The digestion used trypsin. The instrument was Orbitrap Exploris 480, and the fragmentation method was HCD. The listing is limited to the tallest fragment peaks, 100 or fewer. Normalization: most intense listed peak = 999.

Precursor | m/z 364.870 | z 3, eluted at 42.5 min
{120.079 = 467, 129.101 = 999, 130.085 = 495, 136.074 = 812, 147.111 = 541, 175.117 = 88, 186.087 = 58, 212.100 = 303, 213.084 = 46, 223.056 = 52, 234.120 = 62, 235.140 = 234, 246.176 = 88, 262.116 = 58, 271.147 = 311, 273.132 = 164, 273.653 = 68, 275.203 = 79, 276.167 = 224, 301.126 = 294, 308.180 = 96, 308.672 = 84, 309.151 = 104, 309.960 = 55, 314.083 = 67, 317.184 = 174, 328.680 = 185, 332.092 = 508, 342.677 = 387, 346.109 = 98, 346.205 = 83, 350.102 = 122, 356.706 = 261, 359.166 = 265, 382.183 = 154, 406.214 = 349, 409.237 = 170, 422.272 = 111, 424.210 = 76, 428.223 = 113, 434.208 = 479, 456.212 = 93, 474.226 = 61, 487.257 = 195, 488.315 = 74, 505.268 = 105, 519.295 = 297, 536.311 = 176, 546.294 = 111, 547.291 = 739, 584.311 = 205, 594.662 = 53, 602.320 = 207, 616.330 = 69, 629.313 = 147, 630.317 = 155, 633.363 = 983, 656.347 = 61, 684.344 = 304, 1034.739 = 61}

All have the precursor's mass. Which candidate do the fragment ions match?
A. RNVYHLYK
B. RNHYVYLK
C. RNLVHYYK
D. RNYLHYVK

Best fit: D
The counts of b and y ions that match are 2 for A, 2 for B, 2 for C and 9 for D.

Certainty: 99%
Annotation:
- y1-H2O, 129.101
- y1-NH3, 130.085
- immonium Y, 136.074
- y1, 147.111
- y2, 246.176
- b2, 271.147
- y4^2, 273.653
- b5^2, 342.677
- a3, 406.214
- y3, 409.237
- b6^2, 424.210
- b3, 434.208
- a4, 519.295
- y4, 546.294
- b4, 547.291
- b5, 684.344